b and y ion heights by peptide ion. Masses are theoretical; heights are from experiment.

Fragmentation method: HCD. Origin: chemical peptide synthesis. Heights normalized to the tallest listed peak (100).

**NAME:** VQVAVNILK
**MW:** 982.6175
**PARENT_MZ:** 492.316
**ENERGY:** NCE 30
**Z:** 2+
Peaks
147.113 3.84 [y1+]
228.134 62.89 [b2+]
260.197 6.17 [y2+]
327.203 10.07 [b3+]
329.218 2.10 [y6++]
373.281 3.94 [y3+]
398.240 12.55 [b4+]
442.782 2.10 [y8++]
487.324 11.66 [y4+]
497.308 7.76 [b5+]
586.392 9.98 [y5+]
657.429 41.41 [y6+]
724.435 0.99 [b7+]
756.498 100.00 [y7+]
884.556 6.84 [y8+]

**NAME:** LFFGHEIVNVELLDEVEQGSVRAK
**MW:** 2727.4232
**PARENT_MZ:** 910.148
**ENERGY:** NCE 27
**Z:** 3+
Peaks
147.113 16.04 [y1+]
218.150 14.69 [y2+]
261.160 45.83 [b2+]
373.219 10.89 [y7++]
374.251 19.75 [y3+]
437.741 8.47 [y8++]
473.319 12.15 [y4+]
487.275 25.27 [y9++]
529.277 23.03 [b9++]
551.796 23.97 [y10++]
560.352 19.38 [y5+]
578.811 30.08 [b10++]
602.309 24.48 [b5+]
609.310 14.78 [y11++]
617.373 52.54 [y6+]
643.332 87.50 [b11++]
665.852 8.77 [y12++]
699.874 46.80 [b12++]
722.394 21.84 [y13++]
731.351 39.38 [b6+]
745.432 69.97 [y7+]
756.417 23.89 [b13++]
786.915 7.38 [y14++]
813.930 24.19 [b14++]
844.435 38.87 [b7+]
874.474 100.00 [y8+]
878.451 27.12 [b15++]
893.471 29.57 [y16++]
943.005 47.07 [y17++]
943.504 92.14 [b8+]
973.543 54.15 [y9+]
999.547 33.54 [y18++]
1057.547 43.21 [b9+]
1064.068 59.42 [y19++]
1102.585 35.72 [y10+]
1132.598 24.94 [y20++]
1156.615 48.19 [b10+]
1161.108 35.55 [y21++]
1217.612 85.30 [y11+]
1234.643 24.50 [y22++]
1285.658 62.06 [b11+]
1330.696 42.29 [y12+]
1398.742 30.71 [b12+]
1443.780 13.05 [y13+]
1511.826 12.26 [b13+]
1572.823 11.51 [y14+]

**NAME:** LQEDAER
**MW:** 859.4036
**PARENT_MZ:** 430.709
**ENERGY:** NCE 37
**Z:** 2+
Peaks
175.119 82.13 [y1+]
242.150 11.90 [b2+]
304.162 16.41 [y2+]
375.199 100.00 [y3+]
490.226 52.93 [y4+]
619.268 87.16 [y5+]
747.327 30.74 [y6+]

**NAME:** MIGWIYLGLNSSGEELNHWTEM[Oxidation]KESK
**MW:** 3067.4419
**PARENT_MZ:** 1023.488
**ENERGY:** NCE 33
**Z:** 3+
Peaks
147.113 13.37 [y1+]
234.145 29.37 [y2+]
245.132 98.78 [b2+]
302.153 100.00 [b3+]
363.187 25.05 [y3+]
488.233 77.78 [b4+]
491.282 24.73 [y4+]
601.317 32.71 [b5+]
638.318 22.30 [y5+]
764.380 13.45 [b6+]
868.408 37.13 [y7+]
954.426 21.74 [y16++]
1011.447 16.39 [y17++]
1054.487 30.13 [y8+]
1096.500 54.10 [y19++]
1153.042 26.17 [y20++]
1191.546 14.99 [y9+]
1234.574 31.54 [y21++]
1305.589 17.41 [y10+]

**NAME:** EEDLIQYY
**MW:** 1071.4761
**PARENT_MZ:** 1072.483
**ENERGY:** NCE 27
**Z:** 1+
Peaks
182.081 38.72 [y1+]
259.092 6.53 [b2+]
345.145 12.71 [y2+]
374.119 59.13 [b3+]
473.203 28.96 [y3+]
487.203 100.00 [b4+]
586.287 3.46 [y4+]
600.288 45.07 [b5+]
728.346 26.98 [b6+]
891.409 21.22 [b7+]

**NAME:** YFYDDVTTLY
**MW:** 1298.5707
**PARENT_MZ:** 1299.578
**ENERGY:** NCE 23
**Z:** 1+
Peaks
295.165 2.47 [y2+]
311.139 4.00 [b2+]
396.213 2.20 [y3+]
474.202 3.88 [b3+]
497.261 6.22 [y4+]
589.229 10.17 [b4+]
596.329 4.86 [y5+]
704.256 25.88 [b5+]
803.325 76.42 [b6+]
904.372 47.71 [b7+]
989.446 8.84 [y8+]
1005.420 53.66 [b8+]
1118.504 100.00 [b9+]

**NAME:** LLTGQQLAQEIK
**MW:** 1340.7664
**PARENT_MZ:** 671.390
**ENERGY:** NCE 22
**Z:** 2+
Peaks
147.113 16.42 [y1+]
227.175 34.16 [b2+]
260.197 10.52 [y2+]
328.223 12.73 [b3+]
385.245 2.17 [b4+]
389.239 8.87 [y3+]
479.272 3.27 [y8++]
507.783 2.09 [y9++]
513.303 6.34 [b5+]
517.298 14.04 [y4+]
558.306 100.00 [y10++]
588.335 23.90 [y5+]
614.848 16.75 [y11++]
641.362 7.67 [b6+]
701.419 17.15 [y6+]
754.446 7.49 [b7+]
825.483 6.42 [b8+]
829.478 21.20 [y7+]
953.541 6.49 [b9+]
957.536 8.44 [y8+]
1014.558 32.93 [y9+]
1082.584 9.30 [b10+]
1115.605 67.92 [y10+]
1195.668 11.68 [b11+]
1228.690 1.52 [y11+]

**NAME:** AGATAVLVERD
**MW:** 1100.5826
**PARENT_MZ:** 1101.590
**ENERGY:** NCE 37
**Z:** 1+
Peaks
129.066 5.67 [b2+]
200.103 17.43 [b3+]
290.146 46.83 [y2+]
301.151 44.43 [b4+]
372.188 100.00 [b5+]
419.188 10.54 [y3+]
471.256 67.63 [b6+]
518.257 12.12 [y4+]
584.340 33.13 [b7+]
631.341 13.48 [y5+]
683.409 4.52 [b8+]
730.409 6.55 [y6+]
801.446 12.06 [y7+]
968.552 16.24 [b10+]

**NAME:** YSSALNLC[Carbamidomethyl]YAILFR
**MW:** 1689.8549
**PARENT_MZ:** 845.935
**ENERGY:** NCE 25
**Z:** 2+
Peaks
175.119 14.05 [y1+]
251.103 13.21 [b2+]
322.187 26.68 [y2+]
338.135 7.69 [b3+]
409.172 13.99 [b4+]
435.271 51.17 [y3+]
522.256 18.18 [b5+]
548.355 25.59 [y4+]
619.393 20.32 [y5+]
636.299 11.07 [b6+]
641.852 3.88 [y10++]
720.887 8.69 [y12++]
749.383 12.45 [b7+]
782.456 36.30 [y6+]
942.487 100.00 [y7+]
1055.571 50.39 [y8+]
1169.614 92.04 [y9+]
1282.698 30.76 [y10+]
1353.735 6.46 [y11+]

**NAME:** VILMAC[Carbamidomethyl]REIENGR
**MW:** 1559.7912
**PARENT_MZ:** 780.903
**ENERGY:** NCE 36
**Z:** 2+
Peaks
175.119 68.21 [y1+]
213.160 100.00 [b2+]
326.244 38.96 [b3+]
346.183 59.52 [y3+]
588.310 40.97 [y5+]
674.827 14.39 [y11++]
717.353 32.13 [y6+]
973.496 27.98 [b8+]
1215.622 12.45 [b10+]